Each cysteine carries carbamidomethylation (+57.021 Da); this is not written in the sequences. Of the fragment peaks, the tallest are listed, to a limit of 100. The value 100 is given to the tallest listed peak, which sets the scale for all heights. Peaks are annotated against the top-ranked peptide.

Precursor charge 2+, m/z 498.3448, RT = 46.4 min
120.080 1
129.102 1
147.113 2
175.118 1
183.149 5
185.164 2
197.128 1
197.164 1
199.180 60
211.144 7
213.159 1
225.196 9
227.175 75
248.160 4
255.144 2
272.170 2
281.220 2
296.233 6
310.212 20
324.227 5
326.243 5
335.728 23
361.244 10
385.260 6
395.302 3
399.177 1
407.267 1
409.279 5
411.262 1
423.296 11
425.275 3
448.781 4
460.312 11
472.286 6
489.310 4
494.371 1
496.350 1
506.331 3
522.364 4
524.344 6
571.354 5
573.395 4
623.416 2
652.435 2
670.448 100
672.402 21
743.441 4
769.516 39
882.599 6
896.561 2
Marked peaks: 147.113 y1 +K, 248.160 y2 +T, 361.244 y3 +I, 460.312 y4 +V, 573.395 y5 +I, 670.448 y6 +P, 335.728 y6(2+), 769.516 y7 +V, 385.260 y7(2+), 882.599 y8 +L, 227.175 b2 +LL, 326.243 b3 +V, 423.296 b4 +P, 129.102 y1-H2O, 652.435 y6-H2O, 199.180 a2, 395.302 a4, 183.149 PI-CO internal, 185.164 LV-CO internal, 197.128 VP internal, 211.144 PI internal, 213.159 LV internal, 310.212 LVP internal, 409.279 VPIV internal, 524.344 PIVIT internal
Sequence: LLVPIVITK, 99%
PTMs: none
Calculated monoisotopic mass: 994.6791 Da
Precursor mass error: -4.0 ppm
Matched intensity: 81%
Bond coverage: 8 of 8
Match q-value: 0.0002
Observed mass: 994.675 Da
Order taken from the database: none

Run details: Peptides were produced with trypsin as the protease. Fragmentation was carried out by HCD, with LTQ Orbitrap Elite as the instrument.